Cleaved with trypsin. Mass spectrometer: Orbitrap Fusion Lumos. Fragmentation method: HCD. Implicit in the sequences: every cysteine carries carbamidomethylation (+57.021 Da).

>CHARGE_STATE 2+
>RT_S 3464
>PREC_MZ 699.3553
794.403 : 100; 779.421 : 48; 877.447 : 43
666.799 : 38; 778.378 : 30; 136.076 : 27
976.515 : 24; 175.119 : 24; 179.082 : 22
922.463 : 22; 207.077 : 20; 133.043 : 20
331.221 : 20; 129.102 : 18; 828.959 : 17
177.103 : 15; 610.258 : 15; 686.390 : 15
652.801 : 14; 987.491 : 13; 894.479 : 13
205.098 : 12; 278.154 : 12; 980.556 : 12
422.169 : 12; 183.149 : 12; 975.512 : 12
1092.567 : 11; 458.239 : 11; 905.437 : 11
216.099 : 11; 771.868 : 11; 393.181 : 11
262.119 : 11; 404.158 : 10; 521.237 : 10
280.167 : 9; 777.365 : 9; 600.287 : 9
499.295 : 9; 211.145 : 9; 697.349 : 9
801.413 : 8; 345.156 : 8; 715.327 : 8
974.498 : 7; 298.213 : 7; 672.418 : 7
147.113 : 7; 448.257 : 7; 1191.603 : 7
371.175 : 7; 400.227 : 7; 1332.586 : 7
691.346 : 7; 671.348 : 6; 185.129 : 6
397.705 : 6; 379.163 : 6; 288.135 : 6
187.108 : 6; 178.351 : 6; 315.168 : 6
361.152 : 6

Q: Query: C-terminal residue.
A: Arginine, written R.

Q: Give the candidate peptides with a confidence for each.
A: GFTGLQPPFFMR
Chance of being right: 99%
Alternatives: none

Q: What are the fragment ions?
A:
mz,ion
175.119,y1
177.103,a2
205.098,b2
278.154,a3
288.135,b3-H2O
345.156,b4-H2O
397.705,y6 2+
458.239,b5-H2O
697.349,y5
794.403,y6
905.437,y7-NH3
922.463,y7

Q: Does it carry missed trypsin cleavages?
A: Zero.